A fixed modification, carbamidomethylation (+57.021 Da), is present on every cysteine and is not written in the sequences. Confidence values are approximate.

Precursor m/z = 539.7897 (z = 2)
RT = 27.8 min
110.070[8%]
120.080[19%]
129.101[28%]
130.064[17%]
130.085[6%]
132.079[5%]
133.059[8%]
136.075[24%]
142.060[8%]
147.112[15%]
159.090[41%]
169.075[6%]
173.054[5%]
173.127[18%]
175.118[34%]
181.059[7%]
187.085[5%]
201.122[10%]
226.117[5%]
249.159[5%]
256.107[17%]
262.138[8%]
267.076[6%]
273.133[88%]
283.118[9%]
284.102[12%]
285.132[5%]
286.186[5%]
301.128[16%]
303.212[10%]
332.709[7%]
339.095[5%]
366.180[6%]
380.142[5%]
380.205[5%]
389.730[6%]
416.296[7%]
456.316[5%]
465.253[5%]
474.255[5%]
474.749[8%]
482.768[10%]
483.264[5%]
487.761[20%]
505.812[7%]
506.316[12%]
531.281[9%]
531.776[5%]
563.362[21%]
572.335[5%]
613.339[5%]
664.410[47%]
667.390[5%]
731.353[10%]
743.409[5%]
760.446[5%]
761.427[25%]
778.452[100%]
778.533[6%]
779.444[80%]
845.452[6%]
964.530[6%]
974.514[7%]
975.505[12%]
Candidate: NWNTFLKR
How sure: very high, 99%
Chemical formula: C50H75N15O12
Precursor mass error: -6.6 ppm
Protein's organism: Flavobacterium johnsoniae
Fragment assignments:
y1	175.118
y2	303.212
y3	416.296
y4	563.362
y5	664.410
y5++	332.709
y6	778.452
y6++	389.730
y7	964.530
y7++	482.768
b2	301.128
y2-NH3	286.186
y6-H2O	760.446
y6-NH3	761.427
y7-NH3++	474.255
b2-H2O	283.118
b2-NH3	284.102
a2	273.133
precursor-NH3++	531.281
immonium F	120.080
immonium W	159.090

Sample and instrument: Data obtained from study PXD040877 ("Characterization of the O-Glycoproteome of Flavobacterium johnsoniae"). Taxon: Flavobacterium johnsoniae UW101. The sample: strain: UW101; material: soluble fraction; extract: SDS-PAGE gel bands, trypsin digest. The proteins underwent trypsin digestion. Acquisition was done on Orbitrap Fusion Lumos.